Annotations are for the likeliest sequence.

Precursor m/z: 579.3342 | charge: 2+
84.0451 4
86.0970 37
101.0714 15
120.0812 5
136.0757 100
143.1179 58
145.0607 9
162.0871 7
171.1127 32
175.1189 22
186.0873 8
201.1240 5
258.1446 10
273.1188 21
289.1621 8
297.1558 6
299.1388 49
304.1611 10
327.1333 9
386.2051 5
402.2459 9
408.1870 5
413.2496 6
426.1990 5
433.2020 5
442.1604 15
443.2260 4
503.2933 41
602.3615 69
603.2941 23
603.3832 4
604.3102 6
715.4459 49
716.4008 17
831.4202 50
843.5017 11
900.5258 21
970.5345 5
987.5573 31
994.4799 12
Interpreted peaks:
  84.0451 imm(Q-NH3)
  86.0970 imm(L/I)
  101.0714 imm(Q)
  143.1179 a2
  145.0607 int(SG)
  171.1127 b2
  175.1189 y1
  186.0873 int(GQ)
  201.1240 int(LS)
  258.1446 b3
  273.1188 int(SGQ)
  289.1621 y2
  297.1558 b4-H2O
  386.2051 int(LSGQ)
  402.2459 y3
  413.2496 y7-H2O++
  426.1990 b5-NH3
  443.2260 b5
  503.2933 y4
  602.3615 y5
  715.4459 y6
  843.5017 y7
  900.5258 y8
  970.5345 y9-NH3
  987.5573 y9
Interpretation: GLSGQIVTLNR
Match probability: 99%
Next best: none close
Modified residues: none | Elemental formula: C49H88N16O16 | Theoretical neutral mass: 1156.6564 Da | Precursor error: -2.2 ppm | Cleavages seen: 9 of 10 | Protein: Peptidyl-dipeptidase Dcp, Metallo peptidase, MEROPS family M03A (Pden_1944, A1B3E3) | Residues: 206-216 | Taxon: Paracoccus denitrificans | Neutral mass: 1156.654 Da | Order not fixed by the main ion series: G1-L2
Further peaks fit a co-eluting peptide: YYDLGIEER (2+), giving y2 304.1611, b2 327.1333, y3 433.2020, b3 442.1604, y7 831.4202, y8 994.4799

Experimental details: The analysed material came from Paracoccus denitrificans SD1. Conditions of this sample: material: cells. The peptides come from proteins digested with trypsin. Setup: Orbitrap Exploris 480, HCD.